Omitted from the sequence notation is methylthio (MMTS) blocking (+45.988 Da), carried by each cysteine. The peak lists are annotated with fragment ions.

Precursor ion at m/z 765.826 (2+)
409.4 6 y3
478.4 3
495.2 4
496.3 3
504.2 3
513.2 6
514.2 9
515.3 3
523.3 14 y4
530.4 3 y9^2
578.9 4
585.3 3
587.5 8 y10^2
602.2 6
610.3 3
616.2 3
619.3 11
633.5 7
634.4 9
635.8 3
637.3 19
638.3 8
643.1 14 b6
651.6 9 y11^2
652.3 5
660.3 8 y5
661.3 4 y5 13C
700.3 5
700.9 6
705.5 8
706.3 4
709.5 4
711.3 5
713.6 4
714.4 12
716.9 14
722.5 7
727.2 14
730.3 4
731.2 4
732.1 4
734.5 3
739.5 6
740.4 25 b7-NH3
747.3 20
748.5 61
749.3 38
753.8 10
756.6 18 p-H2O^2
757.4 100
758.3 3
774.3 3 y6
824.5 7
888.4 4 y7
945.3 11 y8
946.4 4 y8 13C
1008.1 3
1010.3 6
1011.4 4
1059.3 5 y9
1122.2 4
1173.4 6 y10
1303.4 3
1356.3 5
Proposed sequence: NNENNGNNHNAYR
Estimated confidence: 0.99
Alternatives: nothing close
Matched intensity: 23%; Taxon: Bemisia tabaci

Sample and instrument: Taxonomy: Bemisia tabaci. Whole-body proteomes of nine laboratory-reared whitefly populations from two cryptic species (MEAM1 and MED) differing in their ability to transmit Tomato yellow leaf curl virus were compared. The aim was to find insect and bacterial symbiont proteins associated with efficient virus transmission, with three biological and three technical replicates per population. The sample: material: whole adult insects; medium: cotton seedlings. enzyme=trypsin. Spectrometer: LTQ Orbitrap Velos. The fragment scans are low resolution (about ±0.5 m/z).